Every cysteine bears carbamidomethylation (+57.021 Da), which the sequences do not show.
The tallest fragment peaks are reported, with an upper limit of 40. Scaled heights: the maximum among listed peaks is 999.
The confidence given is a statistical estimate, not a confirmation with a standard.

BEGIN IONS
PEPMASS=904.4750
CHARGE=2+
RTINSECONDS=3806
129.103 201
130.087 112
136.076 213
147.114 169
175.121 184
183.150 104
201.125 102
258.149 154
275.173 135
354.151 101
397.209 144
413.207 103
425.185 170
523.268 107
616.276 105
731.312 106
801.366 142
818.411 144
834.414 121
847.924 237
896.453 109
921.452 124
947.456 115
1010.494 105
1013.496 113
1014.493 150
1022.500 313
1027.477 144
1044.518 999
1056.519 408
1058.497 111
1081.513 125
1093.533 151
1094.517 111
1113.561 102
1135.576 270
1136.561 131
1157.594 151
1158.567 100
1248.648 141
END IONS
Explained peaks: y1+ +R at 175.121; y7+ at 834.414; y8+ +S at 921.452; y9+ +T at 1022.500; y10+ +L at 1135.576; y11+ +L at 1248.648
Hits: {"FPSDLLLTSSSGELWR": 0.90}
Formula: C82H126N20O26 | Error: +11.2 ppm | Bond coverage: 6 of 15 | Neutral mass: 1806.935 Da | Order not shown by the fragments: F1-L5, S10-W15

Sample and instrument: Organism(s): Homo sapiens. Experimental condition: material: kidney biopsy, formalin-fixed paraffin-embedded; clinical group: focal segmental glomerulosclerosis (children). Proteins were proteolysed with trypsin. Peptides were fragmented with HCD and the spectra were recorded on Q Exactive HF.